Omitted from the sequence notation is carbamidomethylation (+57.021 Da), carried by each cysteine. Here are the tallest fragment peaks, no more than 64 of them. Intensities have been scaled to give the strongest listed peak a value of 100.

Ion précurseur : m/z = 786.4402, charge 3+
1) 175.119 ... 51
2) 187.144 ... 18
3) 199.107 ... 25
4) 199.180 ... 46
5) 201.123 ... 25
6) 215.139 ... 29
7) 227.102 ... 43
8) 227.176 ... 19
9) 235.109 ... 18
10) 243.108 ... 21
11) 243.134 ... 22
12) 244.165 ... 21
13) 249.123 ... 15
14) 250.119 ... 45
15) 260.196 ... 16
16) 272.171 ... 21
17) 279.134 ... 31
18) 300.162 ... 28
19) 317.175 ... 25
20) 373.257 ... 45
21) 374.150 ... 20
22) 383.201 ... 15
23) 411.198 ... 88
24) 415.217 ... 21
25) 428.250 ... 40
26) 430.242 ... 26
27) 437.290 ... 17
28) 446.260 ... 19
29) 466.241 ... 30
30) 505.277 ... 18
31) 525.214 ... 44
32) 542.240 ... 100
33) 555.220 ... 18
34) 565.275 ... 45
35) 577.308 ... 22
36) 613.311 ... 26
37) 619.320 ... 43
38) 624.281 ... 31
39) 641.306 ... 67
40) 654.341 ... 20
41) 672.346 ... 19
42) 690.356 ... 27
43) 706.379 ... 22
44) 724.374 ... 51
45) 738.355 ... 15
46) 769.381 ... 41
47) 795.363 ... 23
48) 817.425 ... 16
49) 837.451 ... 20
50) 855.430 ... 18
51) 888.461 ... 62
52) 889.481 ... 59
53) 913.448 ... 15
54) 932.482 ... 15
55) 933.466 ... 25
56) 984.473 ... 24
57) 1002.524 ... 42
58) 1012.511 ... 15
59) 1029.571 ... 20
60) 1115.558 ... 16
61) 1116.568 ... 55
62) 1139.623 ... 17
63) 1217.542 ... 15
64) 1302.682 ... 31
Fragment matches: y9 = 1029.571 | b8 = 817.425 | b9 = 888.461 | b11 = 1116.568 | y2-NH3 = 201.123
Hits:
- AHVHASTLAVEVLCPLTNLLAK - 0.60

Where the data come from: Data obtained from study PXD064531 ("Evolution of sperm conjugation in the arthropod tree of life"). Conditions of this sample: organism: Cuerna striata; material: spermatostyles (pooled from several males); extract: SDS-PAGE gel slice, in-gel tryptic digest; fraction: gel slice 2. The peptides come from proteins digested with trypsin. These spectra were measured on Orbitrap Fusion Lumos.